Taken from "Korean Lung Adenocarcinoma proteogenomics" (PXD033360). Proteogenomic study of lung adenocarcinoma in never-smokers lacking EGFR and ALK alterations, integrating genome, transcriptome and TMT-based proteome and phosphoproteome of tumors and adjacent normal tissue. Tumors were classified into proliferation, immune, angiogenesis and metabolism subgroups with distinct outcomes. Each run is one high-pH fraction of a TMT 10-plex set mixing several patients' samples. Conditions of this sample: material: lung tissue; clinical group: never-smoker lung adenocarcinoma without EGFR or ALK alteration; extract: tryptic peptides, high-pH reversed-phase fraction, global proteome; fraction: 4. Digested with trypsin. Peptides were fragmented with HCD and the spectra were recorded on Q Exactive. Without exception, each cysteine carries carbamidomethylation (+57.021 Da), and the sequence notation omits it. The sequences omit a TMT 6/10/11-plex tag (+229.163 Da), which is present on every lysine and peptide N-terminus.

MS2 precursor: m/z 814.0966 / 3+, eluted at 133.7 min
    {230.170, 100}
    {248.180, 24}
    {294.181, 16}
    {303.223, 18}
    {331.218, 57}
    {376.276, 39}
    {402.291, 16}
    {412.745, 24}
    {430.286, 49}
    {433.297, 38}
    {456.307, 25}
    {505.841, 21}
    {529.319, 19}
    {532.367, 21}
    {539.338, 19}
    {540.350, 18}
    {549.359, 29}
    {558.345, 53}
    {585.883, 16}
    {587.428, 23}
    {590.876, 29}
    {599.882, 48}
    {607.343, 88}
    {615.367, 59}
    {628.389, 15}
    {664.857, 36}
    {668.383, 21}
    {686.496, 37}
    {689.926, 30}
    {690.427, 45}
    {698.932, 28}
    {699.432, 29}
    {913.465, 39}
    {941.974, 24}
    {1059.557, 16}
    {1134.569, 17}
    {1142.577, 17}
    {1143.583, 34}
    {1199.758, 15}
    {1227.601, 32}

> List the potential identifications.
TVQGPPTSDDIFEREYK
Confidence in the match: very strong
Runners-up: nothing close

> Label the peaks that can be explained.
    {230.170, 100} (cleaved tag)
    {248.180, 24} (none)
    {294.181, 16} (none)
    {303.223, 18} (a1)
    {331.218, 57} (b1)
    {376.276, 39} (y1)
    {402.291, 16} (a2)
    {412.745, 24} (y4^2)
    {430.286, 49} (b2)
    {433.297, 38} (none)
    {456.307, 25} (none)
    {505.841, 21} (none)
    {529.319, 19} (none)
    {532.367, 21} (none)
    {539.338, 19} (y2)
    {540.350, 18} (none)
    {549.359, 29} (none)
    {558.345, 53} (b3)
    {585.883, 16} (none)
    {587.428, 23} (none)
    {590.876, 29} (none)
    {599.882, 48} (none)
    {607.343, 88} (y7^2)
    {615.367, 59} (b4)
    {628.389, 15} (none)
    {664.857, 36} (y8^2)
    {668.383, 21} (y3)
    {686.496, 37} (none)
    {689.926, 30} (none)
    {690.427, 45} (none)
    {698.932, 28} (none)
    {699.432, 29} (none)
    {913.465, 39} (y13^2)
    {941.974, 24} (y14^2)
    {1059.557, 16} (none)
    {1134.569, 17} (none)
    {1142.577, 17} (none)
    {1143.583, 34} (none)
    {1199.758, 15} (none)
    {1227.601, 32} (b10)

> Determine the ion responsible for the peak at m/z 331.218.
The ion b1 accounts for m/z 331.218: the first residue (T), charge 1+.